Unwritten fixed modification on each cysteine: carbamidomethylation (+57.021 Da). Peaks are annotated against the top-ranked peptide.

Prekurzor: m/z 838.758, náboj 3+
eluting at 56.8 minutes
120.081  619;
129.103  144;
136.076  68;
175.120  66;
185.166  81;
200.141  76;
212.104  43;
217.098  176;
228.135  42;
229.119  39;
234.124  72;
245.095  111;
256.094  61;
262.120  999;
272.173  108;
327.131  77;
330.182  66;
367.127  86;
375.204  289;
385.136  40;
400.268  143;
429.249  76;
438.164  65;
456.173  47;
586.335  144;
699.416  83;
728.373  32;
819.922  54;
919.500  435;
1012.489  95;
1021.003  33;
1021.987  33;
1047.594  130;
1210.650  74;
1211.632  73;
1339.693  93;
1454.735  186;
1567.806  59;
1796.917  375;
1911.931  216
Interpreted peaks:
y1+ +R	175.120
y2+ +P	272.173
y3+ +K	400.268
y5+ +GE	586.335
y6+ +L	699.416
y8+ +GY	919.500
y9+ +K	1047.594
y10+ +Y	1210.650
y11+ +E	1339.693
y12+ +D	1454.735
y13+ +I	1567.806
y14++ +A	819.922
y16+ +GT	1796.917
y17+ +N[+0.9840]	1911.931
y18++ +E	1021.003
b2+ +FN	262.120
b3+ +L	375.204
y18-NH3++	1012.489
b2-NH3+	245.095
a2+	234.124
NL-CO internal	200.141
NL internal	228.135
VE internal	229.119
imm. F	120.081
imm. Y	136.076
Match: FNLVEN[+0.9840]GTAIDEYKGYLGEKPR (strong)
PTMs: deamidation on N6
Matched intensity: 81%
Cleavages seen: 17 of 21
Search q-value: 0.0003
Measured neutral mass: 2513.252 Da
Stretches of unproven order: F1-N2, G7-T8, G15-Y16, G18-E19

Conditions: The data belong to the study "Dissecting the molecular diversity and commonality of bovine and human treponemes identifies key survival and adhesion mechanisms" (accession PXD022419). Experimental condition: material: cell pellet. The protease here was trypsin. Tandem mass spectra were obtained on Q Exactive.